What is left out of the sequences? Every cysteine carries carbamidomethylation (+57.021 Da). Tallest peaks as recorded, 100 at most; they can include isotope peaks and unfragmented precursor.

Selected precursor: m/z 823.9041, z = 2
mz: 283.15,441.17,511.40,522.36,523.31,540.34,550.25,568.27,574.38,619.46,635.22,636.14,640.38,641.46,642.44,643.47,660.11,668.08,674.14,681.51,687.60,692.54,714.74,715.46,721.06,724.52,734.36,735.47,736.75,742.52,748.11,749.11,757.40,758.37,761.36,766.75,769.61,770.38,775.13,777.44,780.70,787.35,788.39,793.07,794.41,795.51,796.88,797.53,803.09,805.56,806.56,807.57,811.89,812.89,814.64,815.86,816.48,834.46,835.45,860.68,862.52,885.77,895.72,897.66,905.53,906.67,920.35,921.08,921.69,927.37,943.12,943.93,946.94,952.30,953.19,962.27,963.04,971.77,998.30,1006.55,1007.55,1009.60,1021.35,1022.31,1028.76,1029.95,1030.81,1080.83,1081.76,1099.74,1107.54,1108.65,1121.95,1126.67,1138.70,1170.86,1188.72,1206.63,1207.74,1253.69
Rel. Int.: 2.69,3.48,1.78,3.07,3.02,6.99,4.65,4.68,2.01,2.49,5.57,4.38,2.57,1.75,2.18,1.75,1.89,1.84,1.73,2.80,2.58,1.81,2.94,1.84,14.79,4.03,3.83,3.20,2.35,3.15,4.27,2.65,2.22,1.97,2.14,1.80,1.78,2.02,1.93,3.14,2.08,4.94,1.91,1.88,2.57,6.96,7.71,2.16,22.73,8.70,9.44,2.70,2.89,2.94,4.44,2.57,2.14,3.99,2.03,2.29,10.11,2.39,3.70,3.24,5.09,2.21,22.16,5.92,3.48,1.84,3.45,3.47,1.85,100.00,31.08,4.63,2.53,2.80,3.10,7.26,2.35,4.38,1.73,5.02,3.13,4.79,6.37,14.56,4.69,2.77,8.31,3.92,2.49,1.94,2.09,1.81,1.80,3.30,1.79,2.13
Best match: DIVIVTTANTDEEAR
Reliability: 90%
Modifications: none
Calculated mass: 1645.8159 Da
Mass error: -13.5 ppm
Share of listed intensity explained: 14%
Neutral mass: 1645.794 Da
Cleavage: one end was not made by the enzyme
Order taken from the database: D1-I4, N9-T10, D11-R15
Peaks accounted for:
  619.46 y5
  834.46 y7
  905.53 y8
  1006.55 y9
  1107.54 y10
  1206.63 y11
  540.34 b5
  742.52 b7
  1028.76 b10
  816.48 y7-H2O
  522.36 b5-H2O
  724.52 b7-H2O
  795.51 b8-H2O
  835.45 y7+i
  906.67 y8+i
  1007.55 y9+i
  1108.65 y10+i
  1207.74 y11+i

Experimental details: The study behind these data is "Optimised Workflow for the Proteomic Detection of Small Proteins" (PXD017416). organism=Bacillus subtilis subsp. subtilis str. 168. Sample conditions: strain: 168 trp+; material: cells (intracellular proteins); extract: Arg-C digest; method: LTQ Orbitrap Elite, CID. Dissociation method: CID. Fragments were measured at unit resolution, so match them within 0.5 m/z.